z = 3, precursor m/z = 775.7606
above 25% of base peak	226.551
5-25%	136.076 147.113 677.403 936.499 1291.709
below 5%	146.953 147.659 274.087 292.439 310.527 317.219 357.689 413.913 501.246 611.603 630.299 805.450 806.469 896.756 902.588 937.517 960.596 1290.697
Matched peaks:
  147.113 y1+
  317.219 y3+
  677.403 y7+
  805.450 y8+
  936.499 y9+
  902.588 b9+
  1290.697 b13+
  1291.709 b13+ iso1
Sequences that fit:
1. VVGIHIIGLGSDEVMQGFGVAVK - 90%
Formula: C105H173N27O30S | Precursor mass error: +1.6 ppm | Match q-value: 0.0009 | Measured neutral mass: 2324.260 Da | Order not shown by the fragments: V1-L9, G10-E13, G17-V20, A21-V22

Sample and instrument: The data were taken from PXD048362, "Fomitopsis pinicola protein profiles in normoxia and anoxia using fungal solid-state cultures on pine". Source species: Fomitopsis pinicola. Shotgun proteomics compared the brown-rot fungus Fomitopsis pinicola grown in solid-state culture on pine wood under normoxia (air) and anoxia (nitrogen). The aim was to characterise the molecular changes, including wood-degrading enzymes, induced by each atmosphere. Enzymatic digestion was performed using trypsin. The measurements were made on Orbitrap Exploris 480.